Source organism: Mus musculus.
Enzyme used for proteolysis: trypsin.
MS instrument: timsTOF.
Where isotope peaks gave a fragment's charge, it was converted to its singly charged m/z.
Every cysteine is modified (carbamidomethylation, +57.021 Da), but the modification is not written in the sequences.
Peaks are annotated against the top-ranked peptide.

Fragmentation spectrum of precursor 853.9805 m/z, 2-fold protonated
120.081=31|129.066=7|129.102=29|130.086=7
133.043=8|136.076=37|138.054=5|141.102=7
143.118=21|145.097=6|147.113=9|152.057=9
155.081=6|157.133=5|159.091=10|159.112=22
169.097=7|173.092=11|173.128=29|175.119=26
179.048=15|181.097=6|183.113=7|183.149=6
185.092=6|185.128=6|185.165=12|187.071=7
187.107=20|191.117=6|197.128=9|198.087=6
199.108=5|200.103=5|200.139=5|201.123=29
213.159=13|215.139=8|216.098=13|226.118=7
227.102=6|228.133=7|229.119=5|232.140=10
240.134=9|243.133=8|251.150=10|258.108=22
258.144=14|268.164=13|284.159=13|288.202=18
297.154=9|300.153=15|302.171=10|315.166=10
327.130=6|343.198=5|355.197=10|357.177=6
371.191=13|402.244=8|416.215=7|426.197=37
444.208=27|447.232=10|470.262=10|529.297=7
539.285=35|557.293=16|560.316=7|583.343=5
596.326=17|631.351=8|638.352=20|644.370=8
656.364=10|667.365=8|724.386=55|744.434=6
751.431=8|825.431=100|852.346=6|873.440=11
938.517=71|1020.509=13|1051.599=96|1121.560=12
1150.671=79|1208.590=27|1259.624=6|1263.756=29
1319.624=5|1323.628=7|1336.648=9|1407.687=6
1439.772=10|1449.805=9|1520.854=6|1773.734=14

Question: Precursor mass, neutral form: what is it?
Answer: It comes to 1705.946 Da, via (m/z − 1.00728) × 2.

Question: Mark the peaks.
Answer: [(175.119, "y1 +R"), (232.140, "y2 +G"), (402.244, "y4 +GI"), (596.326, "y6 +GH"), (667.365, "y7 +A"), (724.386, "y8 +G"), (825.431, "y9 +T"), (938.517, "y10 +I"), (1051.599, "y11 +L"), (1150.671, "y12 +V"), (1263.756, "y13 +I"), (1449.805, "y15 +GE"), (1520.854, "y16 +A"), (187.107, "b2 +SV"), (258.144, "b3 +A"), (315.166, "b4 +G"), (444.208, "b5 +E"), (557.293, "b6 +I"), (656.364, "b7 +V"), (169.097, "b2-H2O"), (240.134, "b3-H2O"), (297.154, "b4-H2O"), (426.197, "b5-H2O"), (539.285, "b6-H2O"), (638.352, "b7-H2O"), (751.431, "b8-H2O"), (159.112, "a2"), (416.215, "a5"), (529.297, "a6"), (129.066, "int AG"), (185.165, "int IV-CO"), (187.071, "int GE"), (197.128, "int IT-H2O"), (213.159, "int IV"), (215.139, "int IT"), (228.133, "int VAG"), (243.133, "int EI"), (258.108, "int AGE"), (300.153, "int GEI"), (343.198, "int ITGA"), (357.177, "int VAGE"), (371.191, "int AGEI")]

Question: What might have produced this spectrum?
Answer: SVAGEIVLITGAGHGIGR (firm, 99%)

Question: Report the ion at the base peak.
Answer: That peak, m/z 825.431, is y9: the last 9 residues (TGAGHGIGR), charge 1+.

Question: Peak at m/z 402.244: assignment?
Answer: The signal at m/z 402.244 corresponds to y4, namely the last 4 residues (GIGR), charge 1+.